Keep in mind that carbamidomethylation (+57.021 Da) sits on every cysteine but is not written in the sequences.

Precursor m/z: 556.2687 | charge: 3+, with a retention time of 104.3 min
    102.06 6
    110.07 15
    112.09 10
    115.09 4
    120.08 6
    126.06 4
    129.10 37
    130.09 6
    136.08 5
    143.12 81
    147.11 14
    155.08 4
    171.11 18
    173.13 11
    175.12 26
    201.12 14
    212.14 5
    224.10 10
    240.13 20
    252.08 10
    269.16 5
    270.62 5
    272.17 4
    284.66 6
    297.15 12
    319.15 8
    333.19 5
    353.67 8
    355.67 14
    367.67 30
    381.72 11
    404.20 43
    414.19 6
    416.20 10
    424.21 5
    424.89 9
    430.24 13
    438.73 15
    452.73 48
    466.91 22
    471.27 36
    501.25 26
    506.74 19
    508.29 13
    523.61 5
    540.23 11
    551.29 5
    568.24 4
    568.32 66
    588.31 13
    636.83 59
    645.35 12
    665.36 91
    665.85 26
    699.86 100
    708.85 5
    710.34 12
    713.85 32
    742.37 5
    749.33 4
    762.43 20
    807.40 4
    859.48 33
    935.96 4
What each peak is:
* 112.09 = imm(R-NH3)
* 143.12 = a2
* 155.08 = internal GP
* 171.11 = b2
* 175.12 = y1
* 240.13 = b3-H3PO4
* 284.66 = y5^2
* 297.15 = b4-H3PO4
* 333.19 = y6^2
* 355.67 = b7-H3PO4^2
* 381.72 = y7^2
* 404.20 = b8-H3PO4^2
* 414.19 = internal PCR
* 430.24 = y8^2
* 452.73 = b9-H3PO4^2
* 471.27 = y4
* 501.25 = b10-H3PO4^2
* 508.29 = y9^2
* 523.61 = p-H3PO4^3
* 551.29 = y5-NH3
* 568.32 = y5
* 588.31 = y10^2
* 636.83 = y11^2
* 699.86 = y13-H3PO4^2
* 710.34 = b7-H3PO4
* 762.43 = y7
* 807.40 = b8-H3PO4
* 859.48 = y8
Suggested sequence: GLS(+79.97)GPCRPPPPPQAR
Confidence: confident
Matched intensity: 60% | Cleavages seen: 10 of 14 | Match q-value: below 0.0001 | Taxon: Homo sapiens | Precursor neutral mass: 1665.784 Da | Order taken from the database: G1-L2, S3-G4, P12-A14

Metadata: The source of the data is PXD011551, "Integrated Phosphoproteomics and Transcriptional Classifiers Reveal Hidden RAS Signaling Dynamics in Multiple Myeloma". Organism: Homo sapiens. Conditions of this sample: health: multiple myeloma; strain: MM.1S; extract: phosphopeptide enrichment (Fe3+-IMAC). Enzyme used for proteolysis: trypsin. Instrument = Q Exactive Plus; fragmentation = HCD.